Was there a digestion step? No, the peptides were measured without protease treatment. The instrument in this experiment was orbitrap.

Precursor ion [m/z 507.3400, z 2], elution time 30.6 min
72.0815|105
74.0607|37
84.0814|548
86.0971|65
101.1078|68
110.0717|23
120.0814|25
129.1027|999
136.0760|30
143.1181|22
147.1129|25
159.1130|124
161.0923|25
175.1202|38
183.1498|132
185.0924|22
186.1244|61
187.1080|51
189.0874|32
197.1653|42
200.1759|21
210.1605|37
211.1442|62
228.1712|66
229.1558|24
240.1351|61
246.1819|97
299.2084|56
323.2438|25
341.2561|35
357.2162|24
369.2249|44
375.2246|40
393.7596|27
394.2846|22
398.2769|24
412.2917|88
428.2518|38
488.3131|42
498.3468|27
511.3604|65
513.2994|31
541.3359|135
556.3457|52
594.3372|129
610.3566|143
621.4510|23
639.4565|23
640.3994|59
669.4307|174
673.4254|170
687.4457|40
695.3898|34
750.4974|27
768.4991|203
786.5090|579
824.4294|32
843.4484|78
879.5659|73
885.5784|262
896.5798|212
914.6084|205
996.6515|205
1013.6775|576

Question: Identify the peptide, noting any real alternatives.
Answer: KVLGKIEKV
Estimated probability: 99%

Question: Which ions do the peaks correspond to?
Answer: y7 786.5090 | parent 1013.6775 | K-NH3 immonium 84.0814 | y8 885.5784 | b7 768.4991 | y6 673.4254 | V immonium 72.0815 | y2 246.1819 | int LGKI 412.2917 | b8-NH3 879.5659 | a1 101.1078 | b2 228.1712 | L/I immonium 86.0971 | b2-NH3 211.1442 | int LGK 299.2084 | y4 488.3131 | y3 375.2246 | int GKIE 428.2518 | b2-H2O 210.1605 | b3 341.2561 | y7 2+ 393.7596 | b3-H2O 323.2438 | y2-NH3 229.1558 | y3-H2O 357.2162 | b4 398.2769 | b6 639.4565 | b6-H2O 621.4510 | a2 200.1759

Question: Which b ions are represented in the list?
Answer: b2, b3, b4, b6 and b7.